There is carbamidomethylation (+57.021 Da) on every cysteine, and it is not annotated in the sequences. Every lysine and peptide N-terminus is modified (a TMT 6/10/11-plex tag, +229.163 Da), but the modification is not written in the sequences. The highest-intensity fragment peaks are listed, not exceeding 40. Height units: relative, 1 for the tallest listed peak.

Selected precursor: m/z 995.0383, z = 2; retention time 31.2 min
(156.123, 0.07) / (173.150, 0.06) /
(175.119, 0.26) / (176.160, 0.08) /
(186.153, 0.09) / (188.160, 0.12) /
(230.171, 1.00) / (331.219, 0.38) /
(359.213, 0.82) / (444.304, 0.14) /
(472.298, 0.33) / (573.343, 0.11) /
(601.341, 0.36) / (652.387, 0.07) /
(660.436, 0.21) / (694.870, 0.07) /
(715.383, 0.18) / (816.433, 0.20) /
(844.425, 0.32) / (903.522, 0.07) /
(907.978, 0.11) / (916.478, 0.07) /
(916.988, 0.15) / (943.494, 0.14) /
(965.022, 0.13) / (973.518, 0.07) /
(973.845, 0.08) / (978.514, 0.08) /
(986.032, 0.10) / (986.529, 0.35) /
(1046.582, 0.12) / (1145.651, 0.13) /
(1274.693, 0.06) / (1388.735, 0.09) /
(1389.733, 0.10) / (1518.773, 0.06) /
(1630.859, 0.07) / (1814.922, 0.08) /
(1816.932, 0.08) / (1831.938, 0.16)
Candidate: ELENEVE(+14.02)NEQKR
Chance of being right: 0.85
Close rivals: nothing close
Modifications: methylation on E7; Monoisotopic mass: 1988.0580 Da; Precursor error: +2.0 ppm
Fragment assignments: 175.119 [y1] | 660.436 [y3] | 903.522 [y5] | 1046.582 [y6] | 1145.651 [y7] | 1274.693 [y8] | 1388.735 [y9] | 694.870 [y9^2+] | 1630.859 [y11] | 359.213 [b1] | 472.298 [b2] | 601.341 [b3] | 715.383 [b4] | 844.425 [b5] | 943.494 [b6] | 907.978 [b11^2+] | 331.219 [a1] | 444.304 [a2] | 573.343 [a3] | 816.433 [a5] | 986.032 [parent-H2O^2+] | 986.529 [parent-NH3^2+] | 230.171 [tag ion] | 1389.733 [y9 M+1]

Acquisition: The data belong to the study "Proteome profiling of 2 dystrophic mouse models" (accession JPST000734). Source organism: Mus musculus. Conditions of this sample: strain: C57BL/6 background; material: tibialis anterior muscle; health: mixed: healthy and Duchenne muscular dystrophy models; time: 16 weeks of age; multiplexed genotypes: wild type, mdx, mdx52 (3 mice each); fraction: IEF fraction 50. Protein digestion was performed with trypsin. Instrument: Q Exactive; fragmentation: HCD.